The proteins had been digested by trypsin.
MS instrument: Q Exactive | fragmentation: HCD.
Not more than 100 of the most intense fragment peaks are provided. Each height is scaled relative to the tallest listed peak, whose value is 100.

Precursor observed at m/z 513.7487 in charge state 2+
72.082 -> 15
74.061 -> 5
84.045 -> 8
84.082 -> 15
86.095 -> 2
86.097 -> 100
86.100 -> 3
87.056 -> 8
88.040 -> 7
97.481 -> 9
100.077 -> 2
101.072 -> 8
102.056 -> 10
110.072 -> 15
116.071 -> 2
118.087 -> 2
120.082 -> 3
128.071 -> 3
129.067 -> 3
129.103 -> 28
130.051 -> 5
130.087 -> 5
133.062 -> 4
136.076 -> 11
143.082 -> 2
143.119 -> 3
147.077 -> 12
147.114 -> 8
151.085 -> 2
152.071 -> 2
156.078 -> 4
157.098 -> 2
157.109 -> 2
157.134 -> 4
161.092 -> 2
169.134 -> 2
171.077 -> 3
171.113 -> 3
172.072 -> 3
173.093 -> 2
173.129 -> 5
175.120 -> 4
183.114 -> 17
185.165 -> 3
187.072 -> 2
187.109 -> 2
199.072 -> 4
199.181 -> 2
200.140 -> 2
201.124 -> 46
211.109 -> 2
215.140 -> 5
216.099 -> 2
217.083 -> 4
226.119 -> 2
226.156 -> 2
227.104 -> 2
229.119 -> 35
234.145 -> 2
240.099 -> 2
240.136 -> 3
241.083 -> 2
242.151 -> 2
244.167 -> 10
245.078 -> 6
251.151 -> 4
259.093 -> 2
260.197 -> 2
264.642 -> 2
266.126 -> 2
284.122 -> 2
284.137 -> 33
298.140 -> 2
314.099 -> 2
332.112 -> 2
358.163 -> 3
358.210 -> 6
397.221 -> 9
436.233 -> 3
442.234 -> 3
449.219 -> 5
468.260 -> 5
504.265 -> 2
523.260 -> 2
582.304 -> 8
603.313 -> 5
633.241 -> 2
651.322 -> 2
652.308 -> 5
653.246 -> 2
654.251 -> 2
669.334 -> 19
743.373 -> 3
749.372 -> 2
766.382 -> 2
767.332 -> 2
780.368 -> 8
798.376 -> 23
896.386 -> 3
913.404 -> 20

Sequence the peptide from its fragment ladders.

Precursor record: m/z 513.7487 | charge 2+ | neutral mass 1025.483 Da.

y series | from C-terminus | start H2O + H+ (19.018):
y1 147.077: +128.059 = Q
y2 284.137: +137.060 = H
y3 397.221: +113.084 = L/I
y4 468.260: +71.039 = A
y5 582.304: +114.044 = N
y6 669.334: +87.030 = S
y7 798.376: +129.042 = E
y8 913.404: +115.028 = D
Interval from the last y ion to the full peptide (MH+): 113.09 = L/I

b-ion series, N-terminus onward, starting at 1.007 (a proton):
b2 229.119: +228.112 = a gap (could be D + L/I, or E + V, or M + P, in either order)
b3 358.163: +129.044 = E

Matched peptide: LDESNALHQ. Calculated mass: 1025.478 Da. These steps cannot tell L from I.

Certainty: very high, 99%
Fragment ions: 84.045: Imm-E-H2O, 86.097: Imm-L/I, 87.056: Imm-N, 88.040: Imm-D, 101.072: Imm-Q, 102.056: Imm-E, 110.072: Imm-H, 129.067: y1-H2O, 130.051: y1-NH3, 147.077: y1, 199.072: int(ES-H2O), 201.124: a2, 211.109: b2-H2O, 217.083: int(ES), 226.119: y4-NH3++, 229.119: b2, 245.078: int(DE), 251.151: int(LH), 266.126: y2-H2O, 284.137: y2, 314.099: int(DES-H2O), 332.112: int(DES), 358.163: b3, 397.221: y3, 436.233: int(NALH), 468.260: y4, 582.304: y5, 651.322: y6-H2O, 652.308: y6-NH3, 669.334: y6, 780.368: y7-H2O, 798.376: y7, 896.386: y8-NH3, 913.404: y8